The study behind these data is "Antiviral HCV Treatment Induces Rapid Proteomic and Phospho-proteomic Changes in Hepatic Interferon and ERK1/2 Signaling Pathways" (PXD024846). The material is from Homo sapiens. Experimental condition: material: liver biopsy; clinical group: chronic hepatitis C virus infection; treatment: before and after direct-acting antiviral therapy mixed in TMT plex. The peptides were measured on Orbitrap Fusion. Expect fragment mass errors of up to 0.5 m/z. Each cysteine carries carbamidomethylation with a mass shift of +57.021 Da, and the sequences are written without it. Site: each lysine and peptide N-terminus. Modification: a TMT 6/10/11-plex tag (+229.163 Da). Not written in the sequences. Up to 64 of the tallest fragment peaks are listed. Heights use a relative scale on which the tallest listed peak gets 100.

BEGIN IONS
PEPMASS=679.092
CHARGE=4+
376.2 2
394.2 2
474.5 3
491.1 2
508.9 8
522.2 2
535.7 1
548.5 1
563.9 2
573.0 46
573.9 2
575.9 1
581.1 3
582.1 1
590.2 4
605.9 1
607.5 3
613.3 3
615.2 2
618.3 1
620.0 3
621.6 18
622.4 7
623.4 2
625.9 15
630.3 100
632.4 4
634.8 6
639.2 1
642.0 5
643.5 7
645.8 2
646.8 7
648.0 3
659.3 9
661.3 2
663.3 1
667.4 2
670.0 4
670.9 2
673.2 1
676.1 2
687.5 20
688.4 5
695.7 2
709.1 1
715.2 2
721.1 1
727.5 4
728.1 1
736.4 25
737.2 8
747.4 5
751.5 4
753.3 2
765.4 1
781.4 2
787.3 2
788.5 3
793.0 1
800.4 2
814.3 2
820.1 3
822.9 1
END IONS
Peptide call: KLSCS[Phospho]LEDLRSES[Phospho]VDK
Chance of being right: 60%
Lower-ranked matches: KLSCS[Phospho]LEDLRS[Phospho]ESVDK [30%]
The peaks do not settle the modification site.
From protein: Liprin-beta-2 (PPFIBP2, Q8ND30); Position in protein: 383-398
Assigned peaks (best match): 376.2 y1 | 508.9 b5-H3PO4++ | 573.0 y8-H3PO4++ | 621.6 y8++ | 630.3 b7-H3PO4++ or y9-H3PO4++ | 659.3 y4-H3PO4 | 687.5 b8-H3PO4++ | 736.4 b8++ | 751.5 y11-H3PO4++ | 788.5 y5-H3PO4